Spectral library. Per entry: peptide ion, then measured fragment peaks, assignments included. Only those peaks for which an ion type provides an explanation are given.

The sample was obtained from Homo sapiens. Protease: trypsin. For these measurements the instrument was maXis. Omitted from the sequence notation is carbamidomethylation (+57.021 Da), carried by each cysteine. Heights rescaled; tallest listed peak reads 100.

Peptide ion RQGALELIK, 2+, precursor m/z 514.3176
{260.197, 1%} <y2>
{373.282, 1%} <y3>
{413.226, 2%} <b4>
{498.315, 1%} <a5>
{526.309, 7%} <b5>
{627.356, 3%} <a6>
{638.324, 3%} <b6-17>
{655.353, 31%} <b6>
{740.439, 8%} <a7>
{751.410, 2%} <b7-17>
{768.436, 26%} <b7>
{853.530, 8%} <a8>
{881.521, 12%} <b8>
{1027.626, 100%} <parent>
Chance of being right: 0.99